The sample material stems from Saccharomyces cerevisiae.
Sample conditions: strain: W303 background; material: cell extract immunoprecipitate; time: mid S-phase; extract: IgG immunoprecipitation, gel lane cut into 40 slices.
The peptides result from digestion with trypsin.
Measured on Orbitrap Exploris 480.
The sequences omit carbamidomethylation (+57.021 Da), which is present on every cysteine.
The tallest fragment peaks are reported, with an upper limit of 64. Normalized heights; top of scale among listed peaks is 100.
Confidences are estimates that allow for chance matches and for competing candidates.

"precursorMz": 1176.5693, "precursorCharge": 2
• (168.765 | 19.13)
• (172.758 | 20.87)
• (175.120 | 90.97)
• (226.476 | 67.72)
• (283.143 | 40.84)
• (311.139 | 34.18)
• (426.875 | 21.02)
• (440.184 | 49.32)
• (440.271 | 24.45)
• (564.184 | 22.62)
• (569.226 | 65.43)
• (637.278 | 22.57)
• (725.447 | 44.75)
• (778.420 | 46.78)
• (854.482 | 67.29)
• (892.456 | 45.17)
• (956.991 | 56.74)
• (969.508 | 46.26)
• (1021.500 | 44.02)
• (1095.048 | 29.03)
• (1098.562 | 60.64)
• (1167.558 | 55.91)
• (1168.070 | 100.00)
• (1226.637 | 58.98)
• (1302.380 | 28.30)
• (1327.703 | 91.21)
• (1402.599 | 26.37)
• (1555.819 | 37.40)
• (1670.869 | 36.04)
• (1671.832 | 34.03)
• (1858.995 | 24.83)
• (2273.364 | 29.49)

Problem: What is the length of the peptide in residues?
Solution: Length: 19 residues.

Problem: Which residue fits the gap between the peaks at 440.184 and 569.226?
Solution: Gap 129.042: glutamate (E), residue mass 129.043.

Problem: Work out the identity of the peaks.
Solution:
175.120	y1
283.143	a2
311.139	b2
440.184	b3
440.271	y3
569.226	b4
725.447	y6
778.420	y13 2+
854.482	y7
892.456	y15 2+
956.991	y16 2+
969.508	y8
1021.500	y17 2+
1095.048	y18 2+
1098.562	y9
1167.558	parent-H2O 2+
1168.070	parent-NH3 2+
1226.637	y10
1327.703	y11
1555.819	y13

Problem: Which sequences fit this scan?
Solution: YFEEIDDLTKEDEATIHKR - secure, 99%

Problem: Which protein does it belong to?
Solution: DNA topoisomerase 1 (TOP1, P04786), residues 605 to 623.

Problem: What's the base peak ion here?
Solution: m/z 1168.070 represents parent-NH3 2+, namely the whole peptide after loss of ammonia.